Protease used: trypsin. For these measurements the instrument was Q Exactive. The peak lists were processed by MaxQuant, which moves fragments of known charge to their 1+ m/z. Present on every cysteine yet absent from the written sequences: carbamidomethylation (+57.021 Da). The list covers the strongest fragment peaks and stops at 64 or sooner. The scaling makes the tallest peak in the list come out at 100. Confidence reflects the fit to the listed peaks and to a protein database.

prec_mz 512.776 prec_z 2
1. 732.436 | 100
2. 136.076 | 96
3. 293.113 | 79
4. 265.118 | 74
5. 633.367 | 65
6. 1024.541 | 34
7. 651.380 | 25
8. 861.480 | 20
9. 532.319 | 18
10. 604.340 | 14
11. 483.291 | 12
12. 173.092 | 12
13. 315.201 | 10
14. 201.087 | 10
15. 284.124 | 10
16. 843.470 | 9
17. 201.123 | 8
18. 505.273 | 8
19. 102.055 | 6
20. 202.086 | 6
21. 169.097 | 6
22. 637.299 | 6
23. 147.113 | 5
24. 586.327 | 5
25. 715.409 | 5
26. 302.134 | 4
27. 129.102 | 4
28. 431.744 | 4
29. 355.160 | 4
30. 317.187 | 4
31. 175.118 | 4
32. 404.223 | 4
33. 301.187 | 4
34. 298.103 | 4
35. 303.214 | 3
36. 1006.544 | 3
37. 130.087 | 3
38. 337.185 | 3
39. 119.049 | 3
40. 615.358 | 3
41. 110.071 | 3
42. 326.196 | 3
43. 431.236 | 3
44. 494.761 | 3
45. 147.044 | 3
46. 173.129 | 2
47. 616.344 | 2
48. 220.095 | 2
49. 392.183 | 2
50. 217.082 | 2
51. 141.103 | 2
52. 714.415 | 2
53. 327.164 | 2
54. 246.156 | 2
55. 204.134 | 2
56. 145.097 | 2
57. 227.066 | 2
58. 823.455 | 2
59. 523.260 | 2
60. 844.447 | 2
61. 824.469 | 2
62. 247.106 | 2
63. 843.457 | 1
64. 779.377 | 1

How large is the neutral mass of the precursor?
Result 1023.537 Da; calc: (m/z − 1.00728) × 2.

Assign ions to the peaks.
102.055: immonium E, 129.102: y1-H2O, 130.087: y1-NH3, 136.076: immonium Y, 147.113: y1, 173.129: internal-VT-CO, 201.123: internal-VT, 265.118: a2, 293.113: b2, 303.214: y2, 317.187: y5²⁺, 392.183: b3, 532.319: y4, 615.358: y5-H2O, 616.344: y5-NH3, 633.367: y5, 715.409: y6-NH3, 732.436: y6, 843.470: y7-H2O, 844.447: y7-NH3, 861.480: y7, 1024.541: p

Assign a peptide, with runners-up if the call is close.
YEVTTQRK
Confidence: high

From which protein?
Troponin T type 3b (Skeletal, fast) isoform X1 (tnnt3b, A0AB32TUE0), residues 271 to 278.

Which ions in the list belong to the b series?
b2 and b3.

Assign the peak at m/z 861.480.
For m/z 861.480, the assignment is y7: the last 7 residues (EVTTQRK), charge 1+.

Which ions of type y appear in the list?
y1, y2, y4, y5, y6 and y7.